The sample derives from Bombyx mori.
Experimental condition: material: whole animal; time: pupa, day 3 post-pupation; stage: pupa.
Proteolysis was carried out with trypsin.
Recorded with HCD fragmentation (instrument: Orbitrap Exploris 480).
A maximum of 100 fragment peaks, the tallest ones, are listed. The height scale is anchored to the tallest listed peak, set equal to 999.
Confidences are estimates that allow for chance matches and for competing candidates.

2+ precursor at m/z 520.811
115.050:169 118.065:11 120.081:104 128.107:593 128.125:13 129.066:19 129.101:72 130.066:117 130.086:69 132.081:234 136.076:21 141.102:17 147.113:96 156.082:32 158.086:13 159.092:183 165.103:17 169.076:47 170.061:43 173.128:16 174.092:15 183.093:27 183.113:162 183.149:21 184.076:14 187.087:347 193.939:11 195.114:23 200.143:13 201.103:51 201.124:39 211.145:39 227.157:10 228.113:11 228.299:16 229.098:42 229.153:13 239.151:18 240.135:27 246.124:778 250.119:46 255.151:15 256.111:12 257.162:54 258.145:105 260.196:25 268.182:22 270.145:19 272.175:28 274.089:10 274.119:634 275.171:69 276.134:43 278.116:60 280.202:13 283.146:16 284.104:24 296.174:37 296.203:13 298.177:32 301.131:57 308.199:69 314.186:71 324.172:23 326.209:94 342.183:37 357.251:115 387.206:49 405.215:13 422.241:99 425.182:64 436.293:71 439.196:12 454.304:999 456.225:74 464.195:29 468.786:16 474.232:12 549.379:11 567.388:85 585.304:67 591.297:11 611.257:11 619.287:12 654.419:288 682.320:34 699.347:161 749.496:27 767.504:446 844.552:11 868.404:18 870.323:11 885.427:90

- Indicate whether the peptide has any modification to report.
  The answer is no.

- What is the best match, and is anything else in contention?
  SWLSLPPLK (confidence 99%)

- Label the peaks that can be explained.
  129.101 y1-H2O, 130.086 y1-NH3, 147.113 y1, 159.092 imm(W), 173.128 int. LS-CO, 183.113 int. LS-H2O, 183.149 int. LP-CO, 195.114 int. PP, 201.124 int. LS, 211.145 int. LP, 246.124 a2, 256.111 b2-H2O, 260.196 y2, 274.119 b2, 298.177 int. SLP, 308.199 int. LPP, 357.251 y3, 387.206 b3, 436.293 y4-H2O, 454.304 y4, 456.225 b4-H2O, 468.786 y8-NH3(2+), 474.232 b4, 567.388 y5, 654.419 y6, 749.496 y7-H2O, 767.504 y7

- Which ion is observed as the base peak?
  For m/z 454.304, the assignment is y4: the last 4 residues (PPLK), charge 1+.

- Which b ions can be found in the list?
  b2, b3 and b4.

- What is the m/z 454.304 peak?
  The peak at m/z 454.304 is y4: the last 4 residues (PPLK), charge 1+.

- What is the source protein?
  Hemolin (A0A8R2R804), residues 3526 to 3534; number of other genes with the same peptide: 9.